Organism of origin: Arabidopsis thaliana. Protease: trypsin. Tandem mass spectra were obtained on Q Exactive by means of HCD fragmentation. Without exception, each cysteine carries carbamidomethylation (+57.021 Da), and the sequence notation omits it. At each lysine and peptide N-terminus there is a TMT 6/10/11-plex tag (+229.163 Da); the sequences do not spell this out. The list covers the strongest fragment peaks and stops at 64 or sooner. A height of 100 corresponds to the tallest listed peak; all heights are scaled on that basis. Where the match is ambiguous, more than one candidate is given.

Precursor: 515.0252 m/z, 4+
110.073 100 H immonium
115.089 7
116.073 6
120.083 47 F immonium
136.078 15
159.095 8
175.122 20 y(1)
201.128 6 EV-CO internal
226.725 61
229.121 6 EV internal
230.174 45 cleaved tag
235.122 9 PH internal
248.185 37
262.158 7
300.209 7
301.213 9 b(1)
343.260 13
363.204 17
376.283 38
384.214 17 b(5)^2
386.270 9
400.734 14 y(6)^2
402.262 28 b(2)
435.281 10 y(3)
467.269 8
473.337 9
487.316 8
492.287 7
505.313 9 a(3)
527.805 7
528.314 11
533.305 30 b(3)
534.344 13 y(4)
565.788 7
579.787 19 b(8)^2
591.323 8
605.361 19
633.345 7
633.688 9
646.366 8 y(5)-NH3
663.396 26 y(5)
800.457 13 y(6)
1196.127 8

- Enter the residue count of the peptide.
  Peptide length = 15 residues.

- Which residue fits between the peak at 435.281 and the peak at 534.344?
  A residue mass of 99.068, that of valine (V), matches the observed gap of 99.063.

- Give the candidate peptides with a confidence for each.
  ATMPHFDEVHEVLFR, very high, 99%